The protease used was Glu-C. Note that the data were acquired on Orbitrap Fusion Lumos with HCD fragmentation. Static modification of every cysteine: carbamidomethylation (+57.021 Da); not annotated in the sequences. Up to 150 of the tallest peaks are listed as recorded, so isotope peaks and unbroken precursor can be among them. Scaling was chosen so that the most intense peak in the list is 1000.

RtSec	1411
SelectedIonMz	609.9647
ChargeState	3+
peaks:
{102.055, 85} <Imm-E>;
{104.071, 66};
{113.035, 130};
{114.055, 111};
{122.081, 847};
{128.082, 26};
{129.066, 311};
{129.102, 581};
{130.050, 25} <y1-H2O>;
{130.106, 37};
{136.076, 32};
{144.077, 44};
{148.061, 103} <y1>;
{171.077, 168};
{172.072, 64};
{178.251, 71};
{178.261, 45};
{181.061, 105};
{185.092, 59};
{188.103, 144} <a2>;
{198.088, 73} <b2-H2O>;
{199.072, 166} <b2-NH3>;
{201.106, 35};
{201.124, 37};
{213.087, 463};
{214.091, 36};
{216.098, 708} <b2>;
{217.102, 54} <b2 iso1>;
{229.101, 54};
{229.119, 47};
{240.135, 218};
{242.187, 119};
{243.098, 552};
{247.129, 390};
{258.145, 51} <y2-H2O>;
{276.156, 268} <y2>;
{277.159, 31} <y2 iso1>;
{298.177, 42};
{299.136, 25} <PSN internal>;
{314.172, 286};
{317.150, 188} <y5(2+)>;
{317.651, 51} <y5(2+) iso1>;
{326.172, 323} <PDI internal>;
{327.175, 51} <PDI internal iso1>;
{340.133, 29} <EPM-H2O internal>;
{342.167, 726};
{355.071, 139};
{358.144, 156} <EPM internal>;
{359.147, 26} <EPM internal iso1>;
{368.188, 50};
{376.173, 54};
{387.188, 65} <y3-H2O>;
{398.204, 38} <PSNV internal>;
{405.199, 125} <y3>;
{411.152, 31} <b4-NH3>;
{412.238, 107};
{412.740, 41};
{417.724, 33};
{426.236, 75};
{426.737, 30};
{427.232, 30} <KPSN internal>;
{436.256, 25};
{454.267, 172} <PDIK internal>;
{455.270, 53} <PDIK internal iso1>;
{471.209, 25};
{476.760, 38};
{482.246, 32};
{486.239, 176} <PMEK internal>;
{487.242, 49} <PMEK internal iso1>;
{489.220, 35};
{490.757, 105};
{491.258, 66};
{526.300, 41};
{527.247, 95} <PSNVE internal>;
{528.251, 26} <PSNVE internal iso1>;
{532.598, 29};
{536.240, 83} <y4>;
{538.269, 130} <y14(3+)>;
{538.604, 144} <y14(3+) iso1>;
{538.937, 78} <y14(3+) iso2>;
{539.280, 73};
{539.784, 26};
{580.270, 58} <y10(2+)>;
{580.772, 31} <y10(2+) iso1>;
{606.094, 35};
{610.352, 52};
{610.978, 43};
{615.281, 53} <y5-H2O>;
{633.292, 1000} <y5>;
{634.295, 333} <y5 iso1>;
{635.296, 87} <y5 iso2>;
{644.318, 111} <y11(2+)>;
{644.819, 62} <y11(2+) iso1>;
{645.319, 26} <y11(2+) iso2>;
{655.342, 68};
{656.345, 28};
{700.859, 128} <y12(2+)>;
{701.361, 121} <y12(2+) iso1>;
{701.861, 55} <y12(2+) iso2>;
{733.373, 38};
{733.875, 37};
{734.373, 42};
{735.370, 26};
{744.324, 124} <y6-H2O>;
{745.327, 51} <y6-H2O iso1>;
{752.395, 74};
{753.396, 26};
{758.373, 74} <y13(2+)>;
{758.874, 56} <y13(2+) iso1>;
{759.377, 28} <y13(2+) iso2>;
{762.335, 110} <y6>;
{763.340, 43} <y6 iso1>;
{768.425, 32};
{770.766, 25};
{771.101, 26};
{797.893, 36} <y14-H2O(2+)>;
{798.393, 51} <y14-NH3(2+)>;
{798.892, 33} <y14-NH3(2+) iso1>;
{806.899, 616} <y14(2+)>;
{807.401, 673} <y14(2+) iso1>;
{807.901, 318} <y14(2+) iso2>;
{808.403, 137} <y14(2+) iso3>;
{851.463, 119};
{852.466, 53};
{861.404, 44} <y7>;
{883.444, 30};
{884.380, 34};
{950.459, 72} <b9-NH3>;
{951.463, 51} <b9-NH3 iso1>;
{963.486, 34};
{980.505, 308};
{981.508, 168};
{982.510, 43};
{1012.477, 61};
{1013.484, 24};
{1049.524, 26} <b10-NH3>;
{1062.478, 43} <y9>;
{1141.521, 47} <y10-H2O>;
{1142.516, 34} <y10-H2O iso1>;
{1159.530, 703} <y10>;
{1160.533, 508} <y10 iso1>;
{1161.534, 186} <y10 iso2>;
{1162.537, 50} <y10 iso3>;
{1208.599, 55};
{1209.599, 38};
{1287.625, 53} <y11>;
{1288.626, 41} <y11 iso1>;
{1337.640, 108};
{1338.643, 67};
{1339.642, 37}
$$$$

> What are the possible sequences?
TNPDIKPSNVEPMEKE [firm]